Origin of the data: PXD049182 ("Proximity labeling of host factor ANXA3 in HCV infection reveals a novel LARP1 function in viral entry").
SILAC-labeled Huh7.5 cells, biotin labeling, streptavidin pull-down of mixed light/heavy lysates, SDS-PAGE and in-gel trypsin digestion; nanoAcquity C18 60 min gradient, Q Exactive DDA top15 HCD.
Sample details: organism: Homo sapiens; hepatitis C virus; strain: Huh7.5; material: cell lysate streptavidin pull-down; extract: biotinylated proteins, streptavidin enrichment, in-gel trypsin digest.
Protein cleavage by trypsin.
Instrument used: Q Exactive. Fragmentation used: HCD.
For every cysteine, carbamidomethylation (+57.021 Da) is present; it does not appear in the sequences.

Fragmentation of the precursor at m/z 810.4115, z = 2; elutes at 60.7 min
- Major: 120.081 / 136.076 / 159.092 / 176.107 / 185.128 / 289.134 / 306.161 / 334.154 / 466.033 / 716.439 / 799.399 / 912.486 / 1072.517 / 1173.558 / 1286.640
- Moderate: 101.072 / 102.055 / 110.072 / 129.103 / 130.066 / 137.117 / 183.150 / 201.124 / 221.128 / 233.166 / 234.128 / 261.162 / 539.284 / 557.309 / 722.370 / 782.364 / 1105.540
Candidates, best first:
- WFLTCINQPQFR[Label:13C(6)15N(4)] (confidence 99%)
Calculated mass: 1618.7954 Da | Share of listed intensity explained: 56% | Bond coverage: 7 of 11 | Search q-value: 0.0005 | Neutral mass: 1618.808 Da | Order not fixed by the main ion series: W1-F2, N7-Q8, P9-F11
Marked peaks: y1 at 185.128, y4 at 557.309, y6 at 799.399, y7 at 912.486, y8 at 1072.517, y9 at 1173.558, y10 at 1286.640, b2 at 334.154, y6-NH3 at 782.364, a2 at 306.161, Imm-Q at 101.072, Imm-F at 120.081, Imm-W at 159.092